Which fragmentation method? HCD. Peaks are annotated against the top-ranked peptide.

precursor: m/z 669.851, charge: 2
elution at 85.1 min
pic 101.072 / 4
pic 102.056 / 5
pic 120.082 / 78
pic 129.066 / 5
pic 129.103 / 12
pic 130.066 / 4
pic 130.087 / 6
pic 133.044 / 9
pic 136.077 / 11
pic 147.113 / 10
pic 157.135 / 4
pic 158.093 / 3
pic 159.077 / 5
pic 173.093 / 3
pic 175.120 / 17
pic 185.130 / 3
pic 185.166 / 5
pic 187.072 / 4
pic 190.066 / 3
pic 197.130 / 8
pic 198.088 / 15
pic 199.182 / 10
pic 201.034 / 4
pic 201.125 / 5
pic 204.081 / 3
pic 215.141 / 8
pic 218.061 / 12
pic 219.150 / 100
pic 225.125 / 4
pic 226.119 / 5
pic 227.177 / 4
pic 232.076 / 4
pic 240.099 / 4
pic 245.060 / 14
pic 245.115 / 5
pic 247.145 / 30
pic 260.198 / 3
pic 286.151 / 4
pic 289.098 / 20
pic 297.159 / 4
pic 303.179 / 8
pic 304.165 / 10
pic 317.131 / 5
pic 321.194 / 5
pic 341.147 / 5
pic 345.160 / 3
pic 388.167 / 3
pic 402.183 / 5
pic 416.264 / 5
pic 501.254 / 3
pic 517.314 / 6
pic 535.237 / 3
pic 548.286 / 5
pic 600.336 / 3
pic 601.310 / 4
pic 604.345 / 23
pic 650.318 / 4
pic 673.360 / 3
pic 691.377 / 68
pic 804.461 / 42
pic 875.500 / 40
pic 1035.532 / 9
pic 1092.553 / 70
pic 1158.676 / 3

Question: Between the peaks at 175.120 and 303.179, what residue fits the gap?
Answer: Gap: 128.059 | Match: glutamine (Q) | Residue mass: 128.059

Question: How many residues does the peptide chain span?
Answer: The peptide has 12 residues.

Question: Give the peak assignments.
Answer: immonium Q at 101.072 | immonium F at 120.082 | immonium C(cam) at 133.044 | int. AL-28 at 157.135 | y1-17 at 158.093 | y1 at 175.120 | int. AL at 185.130 | int. GC(cam)-28 at 190.066 | int. TI-18 at 197.130 | int. LS at 201.125 | int. C(cam)A-28 at 204.081 | int. TI at 215.141 | int. GC(cam) at 218.061 | a2 at 219.150 | int. C(cam)A at 232.076 | b2 at 247.145 | int. GC(cam)A at 289.098 | y2 at 303.179 | b3 at 304.165 | int. VGC(cam) at 317.131 | int. C(cam)AL at 345.160 | int. VGC(cam)A at 388.167 | int. GC(cam)AL at 402.183 | y3 at 416.264 | y4 at 517.314 | b5 at 535.237 | y5 at 604.345 | y6-18 at 673.360 | y6 at 691.377 | y7 at 804.461 | y8 at 875.500 | y9 at 1035.532 | y10 at 1092.553

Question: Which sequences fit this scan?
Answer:
1. FVGC(cam)ALSSTIQR (99%)

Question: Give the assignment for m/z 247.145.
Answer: Peak at m/z 247.145, assigned b2: the first 2 residues (FV), charge 1+.

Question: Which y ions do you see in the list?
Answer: y1, y2, y3, y4, y5, y6, y7, y8, y9 and y10.